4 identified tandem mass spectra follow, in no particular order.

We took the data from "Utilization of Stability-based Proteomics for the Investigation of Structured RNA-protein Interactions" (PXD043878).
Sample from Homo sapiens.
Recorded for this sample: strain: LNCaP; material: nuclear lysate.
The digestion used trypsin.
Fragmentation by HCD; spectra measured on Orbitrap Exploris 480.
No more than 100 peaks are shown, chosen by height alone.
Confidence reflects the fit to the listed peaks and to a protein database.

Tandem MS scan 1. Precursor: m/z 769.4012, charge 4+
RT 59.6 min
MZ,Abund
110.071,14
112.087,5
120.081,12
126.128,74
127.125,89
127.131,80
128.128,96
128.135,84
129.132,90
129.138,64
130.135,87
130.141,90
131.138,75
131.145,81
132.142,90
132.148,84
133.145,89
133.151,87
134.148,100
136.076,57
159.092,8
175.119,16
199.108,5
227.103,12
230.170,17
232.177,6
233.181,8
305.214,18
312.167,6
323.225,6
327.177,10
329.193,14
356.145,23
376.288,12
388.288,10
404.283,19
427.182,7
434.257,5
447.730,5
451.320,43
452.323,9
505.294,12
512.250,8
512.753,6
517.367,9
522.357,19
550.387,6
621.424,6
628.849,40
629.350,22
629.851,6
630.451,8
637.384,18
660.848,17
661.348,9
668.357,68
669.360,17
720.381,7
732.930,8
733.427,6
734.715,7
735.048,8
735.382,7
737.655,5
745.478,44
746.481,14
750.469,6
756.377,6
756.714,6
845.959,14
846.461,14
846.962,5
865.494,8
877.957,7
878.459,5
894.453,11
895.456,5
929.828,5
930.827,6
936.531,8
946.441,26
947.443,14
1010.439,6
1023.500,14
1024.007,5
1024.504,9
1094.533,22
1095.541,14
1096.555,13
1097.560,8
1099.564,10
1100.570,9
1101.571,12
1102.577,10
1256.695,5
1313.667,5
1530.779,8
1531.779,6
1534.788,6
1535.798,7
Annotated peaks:
112.087  immonium R-NH3
126.128  tag reporter
127.125  tag reporter
127.131  tag reporter
128.128  tag reporter
128.135  tag reporter
129.132  tag reporter
129.138  tag reporter
130.135  tag reporter
130.141  tag reporter
131.138  tag reporter
131.145  tag reporter
132.142  tag reporter
132.148  tag reporter
133.145  tag reporter
133.151  tag reporter
134.148  tag reporter
136.076  immonium Y
159.092  immonium W
175.119  y1
305.214  tag ion
312.167  y3-NH3
329.193  y3
376.288  a1
404.283  b1
517.367  b2
628.849  y9-CH4SO²⁺
629.350  y9-CH4SO²⁺ 13C
629.851  y9-CH4SO²⁺ 13C2
630.451  b3
660.848  y9²⁺
661.348  y9²⁺ 13C
745.478  b4
746.481  b4 13C
877.957  b11²⁺
878.459  b11²⁺ 13C
1256.695  y9-CH4SO
Putative peptide: (tmtpro)-VLIDIREYWM(ox)DPEGEM(ox)K(tmtpro)PGR (confidence 90%)
Theoretical neutral mass: 3073.5862 Da | Intensity explained: 71% | Taxon: Homo sapiens | Order not fixed by the main ion series: I5-D11, P12-K17, P18-G19

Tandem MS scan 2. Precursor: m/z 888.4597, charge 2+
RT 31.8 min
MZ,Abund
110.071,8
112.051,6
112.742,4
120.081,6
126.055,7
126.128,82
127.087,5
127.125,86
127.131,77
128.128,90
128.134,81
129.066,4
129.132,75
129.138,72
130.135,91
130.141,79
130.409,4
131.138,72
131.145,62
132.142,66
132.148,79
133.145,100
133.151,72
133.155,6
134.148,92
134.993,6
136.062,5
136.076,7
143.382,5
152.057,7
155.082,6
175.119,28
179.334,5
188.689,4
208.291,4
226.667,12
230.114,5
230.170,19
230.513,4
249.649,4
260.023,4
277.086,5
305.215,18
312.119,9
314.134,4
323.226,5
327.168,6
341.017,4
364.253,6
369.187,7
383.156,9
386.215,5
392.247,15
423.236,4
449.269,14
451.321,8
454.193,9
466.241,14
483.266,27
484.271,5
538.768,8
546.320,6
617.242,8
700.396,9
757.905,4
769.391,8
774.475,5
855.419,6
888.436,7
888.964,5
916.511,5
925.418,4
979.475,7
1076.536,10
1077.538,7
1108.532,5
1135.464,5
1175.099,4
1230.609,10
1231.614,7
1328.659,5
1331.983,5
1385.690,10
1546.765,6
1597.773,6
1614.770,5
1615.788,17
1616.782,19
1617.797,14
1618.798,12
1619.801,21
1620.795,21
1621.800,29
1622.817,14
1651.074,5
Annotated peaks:
126.128  tag reporter
127.125  tag reporter
127.131  tag reporter
128.128  tag reporter
128.134  tag reporter
129.132  tag reporter
129.138  tag reporter
130.135  tag reporter
130.141  tag reporter
131.138  tag reporter
131.145  tag reporter
132.142  tag reporter
132.148  tag reporter
133.145  tag reporter
133.151  tag reporter
133.155  tag reporter
134.148  tag reporter
175.119  y1
305.215  tag ion
364.253  a1
369.187  y4-NH3
386.215  y4
392.247  b1
449.269  b2
466.241  y5-NH3
483.266  y5
484.271  y5 13C
538.768  y12²⁺
546.320  b3
700.396  b5
979.475  y11
1076.536  y12
1077.538  y12 13C
1230.609  y14
1231.614  y14 13C
Putative peptide: (tmtpro)-SGPPGPPGGPGMPPGGR (confidence 99%)
Theoretical neutral mass: 1774.9109 Da | Intensity explained: 76% | Taxon: Homo sapiens | Order not fixed by the main ion series: P4-G5, P7-M12, P14-G16

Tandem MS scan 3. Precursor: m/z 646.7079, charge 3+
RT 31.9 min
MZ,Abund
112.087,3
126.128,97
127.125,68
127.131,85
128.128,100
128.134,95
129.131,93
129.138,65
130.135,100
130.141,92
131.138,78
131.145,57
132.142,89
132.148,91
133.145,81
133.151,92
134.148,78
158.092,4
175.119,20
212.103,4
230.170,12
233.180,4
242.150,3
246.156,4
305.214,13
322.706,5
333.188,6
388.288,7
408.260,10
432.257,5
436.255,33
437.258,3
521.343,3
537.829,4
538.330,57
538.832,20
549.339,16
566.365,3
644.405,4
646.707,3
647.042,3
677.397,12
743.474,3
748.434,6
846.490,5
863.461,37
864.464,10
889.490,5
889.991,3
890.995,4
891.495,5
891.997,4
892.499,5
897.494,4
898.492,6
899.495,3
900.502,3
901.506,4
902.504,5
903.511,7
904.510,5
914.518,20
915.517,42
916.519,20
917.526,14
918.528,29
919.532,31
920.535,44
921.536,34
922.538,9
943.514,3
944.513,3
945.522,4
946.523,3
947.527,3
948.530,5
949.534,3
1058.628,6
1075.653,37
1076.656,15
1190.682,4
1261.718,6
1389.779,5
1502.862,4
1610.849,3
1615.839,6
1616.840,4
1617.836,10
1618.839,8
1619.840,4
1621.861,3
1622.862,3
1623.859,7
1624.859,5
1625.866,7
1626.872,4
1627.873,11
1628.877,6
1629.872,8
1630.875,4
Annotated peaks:
112.087  immonium R-NH3
126.128  tag reporter
127.125  tag reporter
127.131  tag reporter
128.128  tag reporter
128.134  tag reporter
129.131  tag reporter
129.138  tag reporter
130.135  tag reporter
130.141  tag reporter
131.138  tag reporter
131.145  tag reporter
132.142  tag reporter
132.148  tag reporter
133.145  tag reporter
133.151  tag reporter
134.148  tag reporter
158.092  y1-NH3
175.119  y1
212.103  internal PN
242.150  internal LQ
246.156  y2
305.214  tag ion
333.188  y3
408.260  a1
432.257  y4
436.255  b1
437.258  b1 13C
521.343  a2
538.330  y7²⁺
538.832  y7²⁺ 13C
549.339  b2
644.405  internal PNK(tmtpro)
646.707  precursor³⁺
647.042  precursor³⁺ 13C
677.397  b3
743.474  internal PNK(tmtpro)V
748.434  b4
863.461  b5
864.464  b5 13C
1058.628  y7-NH3
1075.653  y7
1076.656  y7 13C
1190.682  y8
1261.718  y9
1389.779  y10
1502.862  y11
Putative peptide: (tmtpro)-MLQADPNK(tmtpro)VSAR (confidence 99%)
Theoretical neutral mass: 1937.1014 Da | Intensity explained: 79% | Taxon: Homo sapiens | Order not fixed by the main ion series: P6-K8

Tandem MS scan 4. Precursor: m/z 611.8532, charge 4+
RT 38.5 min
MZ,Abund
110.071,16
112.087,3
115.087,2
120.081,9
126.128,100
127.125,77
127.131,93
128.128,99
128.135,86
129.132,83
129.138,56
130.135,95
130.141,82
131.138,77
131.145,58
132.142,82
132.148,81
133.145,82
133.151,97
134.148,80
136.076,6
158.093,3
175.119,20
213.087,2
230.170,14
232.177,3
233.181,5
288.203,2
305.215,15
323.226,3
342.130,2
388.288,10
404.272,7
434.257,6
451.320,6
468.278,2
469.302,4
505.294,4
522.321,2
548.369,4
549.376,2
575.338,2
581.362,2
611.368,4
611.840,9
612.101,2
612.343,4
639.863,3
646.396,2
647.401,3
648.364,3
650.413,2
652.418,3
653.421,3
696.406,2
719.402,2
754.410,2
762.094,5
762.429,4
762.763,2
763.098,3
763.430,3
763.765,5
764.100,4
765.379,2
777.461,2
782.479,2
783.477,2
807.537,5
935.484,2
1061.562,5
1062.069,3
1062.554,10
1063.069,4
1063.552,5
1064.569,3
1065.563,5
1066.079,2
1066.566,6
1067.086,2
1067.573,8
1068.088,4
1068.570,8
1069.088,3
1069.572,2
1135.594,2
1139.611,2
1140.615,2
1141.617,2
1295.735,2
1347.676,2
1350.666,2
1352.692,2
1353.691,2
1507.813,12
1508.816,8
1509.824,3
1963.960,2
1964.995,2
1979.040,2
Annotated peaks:
112.087  immonium R-NH3
126.128  tag reporter
127.125  tag reporter
127.131  tag reporter
128.128  tag reporter
128.135  tag reporter
129.132  tag reporter
129.138  tag reporter
130.135  tag reporter
130.141  tag reporter
131.138  tag reporter
131.145  tag reporter
132.142  tag reporter
132.148  tag reporter
133.145  tag reporter
133.151  tag reporter
134.148  tag reporter
158.093  y1-NH3
175.119  y1
288.203  y2
305.215  tag ion
342.130  internal PDE
404.272  y4²⁺
434.257  b1
469.302  b3²⁺
505.294  b2
575.338  b5²⁺
639.863  b6²⁺
648.364  y8²⁺
696.406  b7²⁺
754.410  y10²⁺
807.537  y4
1295.735  y8
1507.813  y10
1508.816  y10 13C
1509.824  y10 13C2
Putative peptide: (tmtpro)-EAK(tmtpro)PDELMDSK(tmtpro)LR (confidence 99%)
Theoretical neutral mass: 2443.3926 Da | Intensity explained: 85% | Taxon: Homo sapiens | Order not fixed by the main ion series: P4-D5, M8-D9, S10-K11